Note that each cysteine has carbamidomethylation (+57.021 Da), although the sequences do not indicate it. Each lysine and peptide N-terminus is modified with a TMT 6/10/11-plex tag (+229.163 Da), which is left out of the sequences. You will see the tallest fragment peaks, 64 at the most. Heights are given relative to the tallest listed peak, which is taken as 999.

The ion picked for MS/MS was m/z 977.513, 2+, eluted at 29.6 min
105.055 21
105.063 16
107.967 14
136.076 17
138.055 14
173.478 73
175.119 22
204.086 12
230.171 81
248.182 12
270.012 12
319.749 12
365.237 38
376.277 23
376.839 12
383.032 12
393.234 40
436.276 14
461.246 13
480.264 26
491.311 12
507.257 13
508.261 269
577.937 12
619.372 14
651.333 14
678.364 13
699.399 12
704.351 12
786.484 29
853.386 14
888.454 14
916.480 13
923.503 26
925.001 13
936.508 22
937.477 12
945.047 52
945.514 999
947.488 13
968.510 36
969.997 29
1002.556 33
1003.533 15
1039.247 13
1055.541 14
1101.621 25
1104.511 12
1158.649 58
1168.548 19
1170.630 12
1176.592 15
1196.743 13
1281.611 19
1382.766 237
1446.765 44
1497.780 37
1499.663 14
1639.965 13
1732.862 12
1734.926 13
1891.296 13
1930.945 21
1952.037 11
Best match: YDPTM[+15.9949]VSEILVSQAR (confident)
Modifications: oxidation on M5; Intensity explained: 72%; Bond coverage: 8 of 14; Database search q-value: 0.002; Protein: Intraflagellar transport protein 172 (IFT172, Q5DM57); Observed mass: 1953.011 Da; Residues whose order the peaks leave open: P3-M5, S7-E8, L10-V11, S12-A14
Peak assignments: 175.119 is y1, 461.246 is y4, 786.484 is y7, 1002.556 is y9, 1101.621 is y10, 1446.765 is y13, 393.234 is b1, 508.261 is b2, 853.386 is b5, 1168.548 is b8, 1281.611 is b9, 1382.766 is y13-CH4SO, 1497.780 is y14-CH4SO, 365.237 is a1, 480.264 is a2, 945.514 is prec-CH4SO²⁺, 968.510 is prec-H2O²⁺, 136.076 is immonium Y, 230.171 is cleaved tag

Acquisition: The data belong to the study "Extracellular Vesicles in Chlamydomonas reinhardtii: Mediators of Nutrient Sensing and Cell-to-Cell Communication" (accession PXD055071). Sample organism: Chlamydomonas reinhardtii. Protease used: trypsin. Instrument used: Orbitrap Fusion. Fragmentation used: HCD.